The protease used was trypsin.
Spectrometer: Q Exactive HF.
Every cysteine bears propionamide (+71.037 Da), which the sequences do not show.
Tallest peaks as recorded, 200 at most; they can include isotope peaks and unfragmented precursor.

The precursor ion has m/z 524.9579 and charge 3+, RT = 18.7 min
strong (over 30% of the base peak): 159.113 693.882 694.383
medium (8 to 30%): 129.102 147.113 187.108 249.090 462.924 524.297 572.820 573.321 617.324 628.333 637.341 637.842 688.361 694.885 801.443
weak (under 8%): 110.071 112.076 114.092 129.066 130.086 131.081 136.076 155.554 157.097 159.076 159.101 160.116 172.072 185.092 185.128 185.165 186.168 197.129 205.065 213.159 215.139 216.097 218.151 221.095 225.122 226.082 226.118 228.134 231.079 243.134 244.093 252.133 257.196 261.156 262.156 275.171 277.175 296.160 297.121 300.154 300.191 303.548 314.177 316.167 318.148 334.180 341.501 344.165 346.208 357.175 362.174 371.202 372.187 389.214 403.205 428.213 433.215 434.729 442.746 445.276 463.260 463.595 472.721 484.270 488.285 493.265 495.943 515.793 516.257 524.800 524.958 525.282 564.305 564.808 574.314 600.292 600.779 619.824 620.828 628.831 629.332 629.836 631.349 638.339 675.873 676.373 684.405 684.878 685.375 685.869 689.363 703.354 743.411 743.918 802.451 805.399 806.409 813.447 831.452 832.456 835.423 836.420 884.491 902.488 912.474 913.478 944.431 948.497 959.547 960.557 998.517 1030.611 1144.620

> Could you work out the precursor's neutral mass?
From (m/z − 1.00728) × 3 we get 1571.852 Da.

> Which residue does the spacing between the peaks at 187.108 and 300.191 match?
The spacing of 113.083 matches leucine or isoleucine (L/I), whose residue mass is 113.084.

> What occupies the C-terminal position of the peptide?
The residue is lysine (K).

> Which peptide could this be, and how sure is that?
1. SVIENAKKEEVAGAK - 0.99

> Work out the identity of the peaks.
147.113: y1; 218.151: y2; 275.171: y3; 346.208: y4; 445.276: y5; 574.314: y6; 703.354: y7; 831.452: y8; 959.547: y9; 515.793: y10++; 1144.620: y11; 572.820: y11++; 637.341: y12++; 693.882: y13++; 462.924: y13+++; 743.411: y14++; 495.943: y14+++; 187.108: b2; 300.191: b3; 129.102: y1-H2O; 130.086: y1-NH3; 813.447: y8-H2O; 564.305: y11-NH3++; 628.333: y12-H2O++; 684.878: y13-H2O++; 685.375: y13-NH3++; 159.113: a2; 524.958: prec+++; 129.066: int. AG; 185.165: int. VI-CO; 213.159: int. VI; 215.139: int. IE-CO; 216.097: int. EN-CO; 225.122: int. IE-H2O; 226.082: int. EN-H2O; 228.134: int. VAG; 243.134: int. IE; 244.093: int. EN; 257.196: int. KK; 300.154: int. EVA; 357.175: int. IEN; 428.213: int. IENA; 160.116: a2 isotope; 186.168: int. VI-CO isotope; 463.260: y13+++ isotope; 463.595: y13+++ 2nd isotope; 564.808: y11-NH3++ isotope; 573.321: y11++ isotope; 628.831: y12-H2O++ isotope; 629.332: y12-H2O++ 2nd isotope; 629.836: y12-H2O++ 3rd isotope; 637.842: y12++ isotope; 638.339: y12++ 2nd isotope; 694.383: y13++ isotope; 694.885: y13++ 2nd isotope; 743.918: y14++ isotope; 832.456: y8 isotope; 960.557: y9 isotope
Further peaks fit a co-eluting peptide: M(ox)TLAEVQNK, charge 2, m/z 525.27; its peaks: 249.090: b2; 261.156: y2; 362.174: b3; 389.214: y3; 488.285: y4; 617.324: y5; 688.361: y6; 801.443: y7; 902.488: y8